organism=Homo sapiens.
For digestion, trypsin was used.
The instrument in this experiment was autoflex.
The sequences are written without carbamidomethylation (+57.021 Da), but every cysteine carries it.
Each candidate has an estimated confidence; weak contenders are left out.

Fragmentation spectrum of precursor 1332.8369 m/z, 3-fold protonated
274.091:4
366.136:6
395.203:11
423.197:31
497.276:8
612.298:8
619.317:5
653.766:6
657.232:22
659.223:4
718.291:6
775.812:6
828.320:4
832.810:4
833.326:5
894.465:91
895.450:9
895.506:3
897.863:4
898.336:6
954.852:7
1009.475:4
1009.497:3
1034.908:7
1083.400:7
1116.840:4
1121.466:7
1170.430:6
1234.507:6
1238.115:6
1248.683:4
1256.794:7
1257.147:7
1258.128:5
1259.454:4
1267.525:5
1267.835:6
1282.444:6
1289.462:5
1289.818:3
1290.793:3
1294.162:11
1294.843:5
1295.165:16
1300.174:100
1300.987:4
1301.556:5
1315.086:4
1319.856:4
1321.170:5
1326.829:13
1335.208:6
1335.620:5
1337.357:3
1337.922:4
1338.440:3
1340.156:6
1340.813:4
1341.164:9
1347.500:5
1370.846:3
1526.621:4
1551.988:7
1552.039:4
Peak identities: {"497.28": "y(4)", "612.30": "y(5) +D", "894.47": "y(8) +PGK", "1009.50": "y(9) +D", "832.81": "y(14)++", "954.85": "y(16)++ +DE", "1083.40": "y(18)++ +QE", "1256.79": "y(32)+++", "423.20": "b(4)", "619.32": "b(6) +PV", "1121.47": "b(10)", "395.20": "a(4)", "1300.17": "parent-H3PO4+++", "1326.83": "parent-H2O+++"}
Top candidate: DLGHPVEEEDELES[Phospho]GDQEDEDDES[Phospho]EDPGKDLDHI
Confidence: strong
Alternatives: -
Modifications: phosphorylation on S14 and phosphorylation on S24 | Chemical formula: C155H232N40O80P2 | Precursor error: +2.5 ppm | Backbone bonds with an ion: 11 of 33 | Protein match: General vesicular transport factor p115 (USO1, O60763) | Protein positions: 929-962 | Organism: Homo sapiens | Residues the ladder does not order: D1-L2, G3-H4, P5-V6, E7-D10, E11-D16, Q17-E18, D19-E20, D21-E25, P27-K29, L31-I34